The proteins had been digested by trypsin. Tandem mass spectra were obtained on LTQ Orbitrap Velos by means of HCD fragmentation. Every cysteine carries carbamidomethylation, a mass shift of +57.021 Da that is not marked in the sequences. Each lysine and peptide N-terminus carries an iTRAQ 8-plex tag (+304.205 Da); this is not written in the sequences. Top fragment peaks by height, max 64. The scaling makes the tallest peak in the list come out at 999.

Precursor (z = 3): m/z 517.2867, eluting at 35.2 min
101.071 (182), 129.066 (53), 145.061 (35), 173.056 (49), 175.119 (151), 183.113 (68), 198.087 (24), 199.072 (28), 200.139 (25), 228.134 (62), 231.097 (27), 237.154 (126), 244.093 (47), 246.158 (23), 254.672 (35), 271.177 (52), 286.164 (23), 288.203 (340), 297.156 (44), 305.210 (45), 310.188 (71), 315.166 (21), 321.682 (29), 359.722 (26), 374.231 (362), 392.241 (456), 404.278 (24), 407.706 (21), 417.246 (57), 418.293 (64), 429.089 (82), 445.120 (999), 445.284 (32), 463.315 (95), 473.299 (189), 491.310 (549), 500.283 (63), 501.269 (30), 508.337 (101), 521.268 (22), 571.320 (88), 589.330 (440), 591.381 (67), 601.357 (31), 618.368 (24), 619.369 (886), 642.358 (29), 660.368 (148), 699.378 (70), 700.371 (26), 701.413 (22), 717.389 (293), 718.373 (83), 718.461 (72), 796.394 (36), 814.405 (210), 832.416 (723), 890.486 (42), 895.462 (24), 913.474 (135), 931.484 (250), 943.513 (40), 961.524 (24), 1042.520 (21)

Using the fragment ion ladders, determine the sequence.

Since the precursor at m/z 517.2867 has charge 3+, its neutral mass is 1548.838 Da.

y series read C-terminus first; origin at water plus a proton (19.018):
y1 175.119: +156.101 = R
y2 288.203: +113.084 = L/I
y3 417.246: +129.043 = E
y5 589.330: +172.084 = possibly A + T
y6 660.368: +71.038 = A
y7 717.389: +57.021 = G
y8 832.416: +115.027 = perhaps D
y9 931.484: +99.068 = V
Subtract the last y ion from the whole peptide (MH+): 618.36 = possibly Q + W, after taking off the terminal +304.21

b ladder from the N-terminus, baseline proton = 1.007:
b1 392.241: +391.234 = S with the terminal +304.21
b2 491.310: +99.069 = V
b3 619.369: +128.059 = Q
b(n) 890.486: +271.117 = possibly D + R
b(n) 961.524: +71.038 = A

Partial sequence: SVQV[115.027]GA[172.084]ELR. Each L may be isoleucine.

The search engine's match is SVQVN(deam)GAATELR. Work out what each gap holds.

115.027 = N(deam) (calculated 115.027)
172.084 = AT (calculated 172.085)
Whole peptide: calculated 1548.841 Da, measured 1548.838.

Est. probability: 99%
Peaks accounted for: 619.369 [b3], 832.416 [y8], 491.310 [b2], 392.241 [b1], 589.330 [y5], 288.203 [y2], 717.389 [y7], 931.484 [y9], 814.405 [y8-18], 473.299 [b2-18], 101.071 [imm Q], 175.119 [y1], 660.368 [y6], 913.474 [y9-18], 463.315 [a2], 571.320 [y5-18], 699.378 [y7-18], 591.381 [a3], 500.283 [y4-18], 228.134 [internal-VQ], 417.246 [y3], 129.066 [internal-GA], 271.177 [y2-17], 173.056 [internal-N(deam)G], 244.093 [internal-N(deam)GA], 305.210 [cleaved tag], 890.486 [b6], 943.513 [b7-18], 145.061 [internal-N(deam)G-28], 601.357 [b3-18], 501.269 [y4-17], 642.358 [y6-18], 321.682 [y6-18^2], 231.097 [internal-TE], 700.371 [y7-18 13C], 200.139 [internal-VQ-28], 961.524 [b7], 286.164 [y5-18^2], 701.413 [b4-17], 521.268 [y10-18^2], 1042.520 [y10-17], 407.706 [y8-18^2]